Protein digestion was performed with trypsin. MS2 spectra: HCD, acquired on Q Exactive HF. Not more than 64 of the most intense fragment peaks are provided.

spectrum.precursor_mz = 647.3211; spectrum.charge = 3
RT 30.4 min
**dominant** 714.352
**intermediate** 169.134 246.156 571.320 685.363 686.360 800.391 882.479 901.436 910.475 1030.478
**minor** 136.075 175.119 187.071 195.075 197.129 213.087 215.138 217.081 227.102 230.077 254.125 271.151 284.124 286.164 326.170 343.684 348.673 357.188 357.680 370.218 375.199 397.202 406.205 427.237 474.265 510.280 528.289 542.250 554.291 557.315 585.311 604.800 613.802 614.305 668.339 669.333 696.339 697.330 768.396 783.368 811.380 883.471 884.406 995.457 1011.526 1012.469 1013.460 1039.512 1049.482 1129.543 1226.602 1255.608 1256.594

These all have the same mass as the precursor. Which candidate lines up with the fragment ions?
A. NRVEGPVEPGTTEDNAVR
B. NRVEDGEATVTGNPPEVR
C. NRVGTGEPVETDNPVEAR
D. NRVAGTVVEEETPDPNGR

(C)

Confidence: high
Matched peaks: 714.352 (b(7)); 571.320 (y(5)); 1030.478 (y(9)); 686.360 (a(7)); 685.363 (y(6)); 901.436 (y(8)); 169.134 (internal PV-CO); 800.391 (y(7)); 246.156 (y(2)); 910.475 (b(9)); 882.479 (a(9)); 585.311 (b(6)); 197.129 (internal PV); 406.205 (b(8)++); 1013.460 (y(9)-NH3); 326.170 (internal EPV); 1012.469 (y(9)-H2O); 1039.512 (b(10)); 375.199 (y(3)); 286.164 (y(5)++); 271.151 (b(2)); 175.119 (y(1)); 528.289 (b(5)); 1129.543 (y(10)); 474.265 (y(4)); 697.330 (b(7)-NH3); 254.125 (b(2)-NH3); 397.202 (b(8)-H2O++); 284.124 (internal GEP); 357.680 (b(7)++); 668.339 (y(6)-NH3); 696.339 (b(7)-H2O); 370.218 (b(3)); 884.406 (y(8)-NH3); 1011.526 (a(10)); 427.237 (b(4)); 614.305 (y(11)++ isotope); 1226.602 (y(11)); 227.102 (internal EP); 217.081 (internal TD); 613.802 (y(11)++); 554.291 (y(5)-NH3); 604.800 (y(11)-H2O++); 357.188 (y(3)-H2O); 230.077 (internal DN); 187.071 (internal GE); 348.673 (b(7)-H2O++); 557.315 (a(6)); 510.280 (b(5)-H2O)